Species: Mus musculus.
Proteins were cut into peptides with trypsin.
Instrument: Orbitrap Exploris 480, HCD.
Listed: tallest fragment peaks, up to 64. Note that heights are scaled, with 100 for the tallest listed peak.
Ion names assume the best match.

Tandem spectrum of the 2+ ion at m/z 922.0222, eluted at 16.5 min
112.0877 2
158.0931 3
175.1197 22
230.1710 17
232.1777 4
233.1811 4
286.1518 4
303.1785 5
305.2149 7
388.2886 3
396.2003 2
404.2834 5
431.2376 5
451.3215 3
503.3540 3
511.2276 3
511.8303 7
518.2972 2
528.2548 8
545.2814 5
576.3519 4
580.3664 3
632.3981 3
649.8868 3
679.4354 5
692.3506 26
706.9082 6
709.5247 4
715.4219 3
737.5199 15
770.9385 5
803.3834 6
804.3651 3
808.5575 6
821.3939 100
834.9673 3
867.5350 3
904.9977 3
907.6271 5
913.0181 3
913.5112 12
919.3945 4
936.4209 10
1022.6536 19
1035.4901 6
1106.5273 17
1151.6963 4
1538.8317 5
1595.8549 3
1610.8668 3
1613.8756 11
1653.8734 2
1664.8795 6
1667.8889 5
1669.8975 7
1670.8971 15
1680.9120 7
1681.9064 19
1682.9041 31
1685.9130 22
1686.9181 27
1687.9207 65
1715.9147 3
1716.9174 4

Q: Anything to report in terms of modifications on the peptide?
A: The answer is yes: a TMTpro tag on the N-terminus and a TMTpro tag on K1.

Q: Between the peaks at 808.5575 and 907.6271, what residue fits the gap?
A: The separation is 99.0696, consistent with valine (V) at residue mass 99.0684.

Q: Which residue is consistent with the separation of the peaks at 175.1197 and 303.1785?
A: The difference is 128.0588, which corresponds to glutamine (Q), residue mass 128.0586.

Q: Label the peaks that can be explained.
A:
| m/z | ion |
|---|---|
| 112.09 | imm. R-NH3 |
| 158.09 | y1-NH3 |
| 175.12 | y1 |
| 286.15 | y2-NH3 |
| 303.18 | y2 |
| 305.21 | cleaved tag |
| 431.24 | y3 |
| 528.25 | y4-NH3 |
| 545.28 | y4 |
| 576.35 | b5(2+) |
| 649.89 | b6(2+) |
| 692.35 | y5 |
| 706.91 | b7(2+) |
| 709.52 | a1 |
| 737.52 | b1 |
| 770.94 | b8(2+) |
| 803.38 | y6-H2O |
| 804.37 | y6-NH3 |
| 808.56 | b2 |
| 821.39 | y6 |
| 834.97 | b9(2+) |
| 907.63 | b3 |
| 913.02 | precursor-H2O(2+) |
| 913.51 | precursor-NH3(2+) |
| 919.39 | y7-NH3 |
| 936.42 | y7 |
| 1022.65 | b4 |
| 1035.49 | y8 |
| 1106.53 | y9 |
| 1151.70 | b5 |

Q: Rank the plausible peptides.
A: (+304.21)-K(+304.21)AVDEFNQQR
Certainty: 0.99

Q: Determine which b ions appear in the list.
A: b1, b2, b3, b4, b5, b6, b7, b8 and b9.